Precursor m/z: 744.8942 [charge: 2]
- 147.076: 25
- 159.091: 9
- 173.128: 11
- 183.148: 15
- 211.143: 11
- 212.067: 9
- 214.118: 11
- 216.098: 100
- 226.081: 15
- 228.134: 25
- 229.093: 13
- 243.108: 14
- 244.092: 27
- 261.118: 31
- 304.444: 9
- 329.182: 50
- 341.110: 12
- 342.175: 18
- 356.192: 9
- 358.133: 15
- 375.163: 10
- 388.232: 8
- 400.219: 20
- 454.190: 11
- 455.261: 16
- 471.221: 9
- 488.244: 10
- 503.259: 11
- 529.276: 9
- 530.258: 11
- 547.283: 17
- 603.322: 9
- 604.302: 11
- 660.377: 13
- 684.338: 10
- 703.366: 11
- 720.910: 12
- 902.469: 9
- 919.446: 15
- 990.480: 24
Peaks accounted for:
147.076 y1
214.118 internal NV
216.098 b2
228.134 internal NI
229.093 internal NN
243.108 y2-H2O
244.092 y2-NH3
261.118 y2
329.182 b3
342.175 internal QNV
356.192 internal LQN
358.133 y3-NH3
375.163 y3
400.219 b4
455.261 internal LQNV
471.221 y4-NH3
488.244 y4
503.259 internal FLQN
529.276 b5-H2O
530.258 b5-NH3
547.283 b5
660.377 b6
684.338 y6-NH3
902.469 b8
Proposed sequence: TNIAFLQNVLNNQ 99%
Modifications: none; Precursor mass error: +0.4 ppm; Intensity explained: 72%; Bond coverage: 10 of 12; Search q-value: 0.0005; Source protein: Pyruvate carboxylase, mitochondrial (PC, P11498); Location: 457-469; Taxon: Homo sapiens; Residues the ladder does not order: T1-N2, Q7-N8

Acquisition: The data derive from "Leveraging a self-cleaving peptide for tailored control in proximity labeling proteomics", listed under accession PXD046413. The sample under study is from Homo sapiens. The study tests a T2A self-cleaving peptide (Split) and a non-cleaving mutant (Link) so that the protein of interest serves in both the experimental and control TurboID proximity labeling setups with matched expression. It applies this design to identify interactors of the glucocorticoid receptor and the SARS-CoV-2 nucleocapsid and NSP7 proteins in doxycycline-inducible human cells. Sample details: material: cells; extract: streptavidin pull-down of biotinylated proteins. Enzymatic digestion was performed using trypsin. Instrument: Q Exactive HF. The peak lists were processed by MaxQuant, which moves fragments of known charge to their 1+ m/z.